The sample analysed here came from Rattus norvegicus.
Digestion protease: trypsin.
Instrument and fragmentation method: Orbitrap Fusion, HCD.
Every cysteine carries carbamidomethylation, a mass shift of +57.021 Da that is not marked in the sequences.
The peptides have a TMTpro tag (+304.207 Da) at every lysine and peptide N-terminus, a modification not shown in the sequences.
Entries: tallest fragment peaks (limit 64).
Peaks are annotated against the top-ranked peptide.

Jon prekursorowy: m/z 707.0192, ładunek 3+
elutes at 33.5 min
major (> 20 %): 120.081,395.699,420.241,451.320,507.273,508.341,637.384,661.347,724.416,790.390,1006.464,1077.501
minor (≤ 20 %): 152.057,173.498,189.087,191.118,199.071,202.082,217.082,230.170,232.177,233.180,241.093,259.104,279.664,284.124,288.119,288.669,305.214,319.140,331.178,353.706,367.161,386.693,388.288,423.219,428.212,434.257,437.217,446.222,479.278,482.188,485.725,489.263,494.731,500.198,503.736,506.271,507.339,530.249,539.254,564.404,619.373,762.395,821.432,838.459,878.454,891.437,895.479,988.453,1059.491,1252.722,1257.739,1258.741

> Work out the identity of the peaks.
451.320,y1 +K
508.341,y2 +G
637.384,y3 +E
724.416,y4 +S
838.459,y5 +N
895.479,y6 +G
420.241,b1 +D
507.273,b2 +S
661.347,b4 +PG
790.390,b5 +E
891.437,b6 +T
1006.464,b7 +D
1077.501,b8 +A
619.373,y3-H2O
353.706,y4-H2O++
821.432,y5-NH3
878.454,y6-NH3
489.263,b2-H2O
988.453,b7-H2O
1059.491,b8-H2O
479.278,a2
762.395,a5
189.087,internal-TD-CO
199.071,internal-TD-H2O
202.082,internal-NS
217.082,internal-TD
241.093,internal-GNS-H2O
259.104,internal-GNS
284.124,internal-PGE
288.119,internal-GET
319.140,internal-FGN
500.198,internal-PGETD
120.081,imm(F)
305.214,tag ion

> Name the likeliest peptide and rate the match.
DSPGETDAFGNSEGK
ID confidence: secure, 99%

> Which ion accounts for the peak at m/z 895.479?
The signal at m/z 895.479 corresponds to y6, namely the last 6 residues (GNSEGK), charge 1+.